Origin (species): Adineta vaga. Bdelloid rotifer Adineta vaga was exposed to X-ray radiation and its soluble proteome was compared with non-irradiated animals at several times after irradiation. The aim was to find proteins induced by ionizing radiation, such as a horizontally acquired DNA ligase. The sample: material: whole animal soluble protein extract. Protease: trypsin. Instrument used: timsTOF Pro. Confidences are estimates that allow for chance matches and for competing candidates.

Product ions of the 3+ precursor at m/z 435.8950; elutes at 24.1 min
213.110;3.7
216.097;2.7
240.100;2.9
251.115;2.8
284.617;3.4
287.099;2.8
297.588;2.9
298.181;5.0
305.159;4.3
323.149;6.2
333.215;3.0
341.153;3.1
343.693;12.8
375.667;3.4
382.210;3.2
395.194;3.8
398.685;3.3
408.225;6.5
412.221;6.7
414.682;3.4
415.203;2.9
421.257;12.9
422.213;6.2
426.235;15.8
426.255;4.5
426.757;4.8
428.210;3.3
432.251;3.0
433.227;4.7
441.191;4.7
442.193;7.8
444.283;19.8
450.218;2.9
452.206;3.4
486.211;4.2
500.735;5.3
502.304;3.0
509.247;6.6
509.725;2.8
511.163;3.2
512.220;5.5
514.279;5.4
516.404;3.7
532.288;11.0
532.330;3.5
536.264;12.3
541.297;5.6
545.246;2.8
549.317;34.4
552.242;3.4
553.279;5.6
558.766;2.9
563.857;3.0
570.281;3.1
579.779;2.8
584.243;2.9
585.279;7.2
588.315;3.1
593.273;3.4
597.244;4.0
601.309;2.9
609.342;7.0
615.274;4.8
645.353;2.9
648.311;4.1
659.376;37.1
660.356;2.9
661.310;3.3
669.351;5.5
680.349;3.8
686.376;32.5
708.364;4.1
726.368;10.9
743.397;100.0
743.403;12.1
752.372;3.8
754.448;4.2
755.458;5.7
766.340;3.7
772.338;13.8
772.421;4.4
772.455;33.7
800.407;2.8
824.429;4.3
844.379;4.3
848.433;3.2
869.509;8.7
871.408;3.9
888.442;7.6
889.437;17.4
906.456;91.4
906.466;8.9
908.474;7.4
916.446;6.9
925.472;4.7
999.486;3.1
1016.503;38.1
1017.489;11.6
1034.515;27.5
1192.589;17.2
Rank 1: ISAQYGHQVFR
Confidence: very high, 99%
Chemical formula: C59H88N18O16; Calculated monoisotopic mass: 1304.6626 Da; Error: +0.5 ppm; Matched intensity: 47%; Neutral mass: 1304.663 Da
Fragment assignments: 305.159 = y2-NH3 | 323.149 = int GHQ | 343.693 = y5^2 | 382.210 = b4-H2O | 421.257 = y3 | 422.213 = int GHQV | 486.211 = int QYGH | 509.247 = y8-NH3^2 | 532.288 = y4-NH3 | 549.317 = y4 | 553.279 = y9^2 | 669.351 = y5-NH3 | 686.376 = y5 | 726.368 = y6-NH3 | 743.397 = y6 | 889.437 = y7-NH3 | 906.456 = y7 | 1017.489 = y8-NH3 | 1034.515 = y8 | 1192.589 = y10